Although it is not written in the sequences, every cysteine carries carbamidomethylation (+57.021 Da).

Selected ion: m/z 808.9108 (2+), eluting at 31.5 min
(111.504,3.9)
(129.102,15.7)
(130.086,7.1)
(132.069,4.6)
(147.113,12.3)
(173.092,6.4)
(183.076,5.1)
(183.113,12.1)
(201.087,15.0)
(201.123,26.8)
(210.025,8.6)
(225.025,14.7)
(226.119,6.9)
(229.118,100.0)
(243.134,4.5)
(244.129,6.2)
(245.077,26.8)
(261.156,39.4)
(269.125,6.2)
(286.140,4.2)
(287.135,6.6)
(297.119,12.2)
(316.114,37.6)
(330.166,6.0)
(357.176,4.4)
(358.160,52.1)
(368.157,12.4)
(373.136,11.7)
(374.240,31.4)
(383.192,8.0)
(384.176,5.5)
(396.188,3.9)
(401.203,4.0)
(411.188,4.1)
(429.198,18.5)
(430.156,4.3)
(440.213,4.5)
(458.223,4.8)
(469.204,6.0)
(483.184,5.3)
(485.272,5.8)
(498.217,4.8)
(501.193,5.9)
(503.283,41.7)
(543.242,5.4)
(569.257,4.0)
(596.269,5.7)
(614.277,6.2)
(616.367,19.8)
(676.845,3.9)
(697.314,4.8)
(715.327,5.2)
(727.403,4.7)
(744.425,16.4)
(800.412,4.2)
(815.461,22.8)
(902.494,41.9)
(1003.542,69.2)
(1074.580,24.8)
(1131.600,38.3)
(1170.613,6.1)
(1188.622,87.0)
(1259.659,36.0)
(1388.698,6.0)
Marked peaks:
147.113: y1
261.156: y2
374.240: y3
503.283: y4
616.367: y5
744.425: y6
815.461: y7
902.494: y8
1003.542: y9
1074.580: y10
1131.600: y11
1188.622: y12
1259.659: y13
1388.698: y14
229.118: b2
358.160: b3
429.198: b4
543.242: b6
614.277: b7
715.327: b8
129.102: y1-18
130.086: y1-17
244.129: y2-17
485.272: y4-18
727.403: y6-17
1170.613: y12-18
411.188: b4-18
596.269: b7-18
697.314: b8-18
201.123: a2
330.166: a3
401.203: a4
173.092: int AT
183.076: int EA-18
201.087: int EA
243.134: int IE
245.077: int DE
269.125: int SAQ-18
287.135: int SAQ
316.114: int DEA
357.176: int ELN
373.136: int DEAG
Peptide: LDEAGGATSAQIELNK
Conf.: very high, 99%
PTMs: none
Calculated mass: 1615.8053 Da
Precursor error: +1.1 ppm
Matched intensity: 86%
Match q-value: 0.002
Stretches of unproven order: L1-D2

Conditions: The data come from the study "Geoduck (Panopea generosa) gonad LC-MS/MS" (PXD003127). Digestion was done with trypsin. Recorded with HCD fragmentation (instrument: Q Exactive).